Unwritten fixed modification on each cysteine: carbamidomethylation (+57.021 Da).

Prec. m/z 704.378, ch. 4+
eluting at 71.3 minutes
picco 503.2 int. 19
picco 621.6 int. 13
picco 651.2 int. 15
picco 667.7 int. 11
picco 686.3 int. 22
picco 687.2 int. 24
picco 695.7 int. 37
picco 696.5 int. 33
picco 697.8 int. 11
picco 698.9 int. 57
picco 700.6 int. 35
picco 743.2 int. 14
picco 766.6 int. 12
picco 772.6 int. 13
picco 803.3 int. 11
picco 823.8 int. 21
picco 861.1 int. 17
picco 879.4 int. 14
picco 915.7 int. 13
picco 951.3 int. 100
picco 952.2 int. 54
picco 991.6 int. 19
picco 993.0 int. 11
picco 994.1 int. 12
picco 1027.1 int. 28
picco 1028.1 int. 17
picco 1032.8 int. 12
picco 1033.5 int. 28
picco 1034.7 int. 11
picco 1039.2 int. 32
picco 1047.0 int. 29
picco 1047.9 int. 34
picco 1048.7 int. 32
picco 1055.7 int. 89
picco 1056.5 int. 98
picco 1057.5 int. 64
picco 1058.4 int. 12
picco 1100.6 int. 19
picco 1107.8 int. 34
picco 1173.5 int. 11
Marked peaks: 503.2 is y4, 743.2 is y13²⁺, 686.3 is z12²⁺, 766.6 is c13²⁺, 879.4 is c15²⁺ +LL, 1107.8 is c19²⁺
Proposed sequence: NNFLPHFPIIHPSLLDLDLDSLQR
How sure: 80%
Precursor neutral mass: 2813.483 Da

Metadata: Organism: Saccharomyces cerevisiae. Sample details: material: chromatin fraction. Cleaved with trypsin. Spectra were acquired by EThcD fragmentation; the instrument was Orbitrap Fusion. Fragment masses are of low resolution, good to about 0.5 m/z.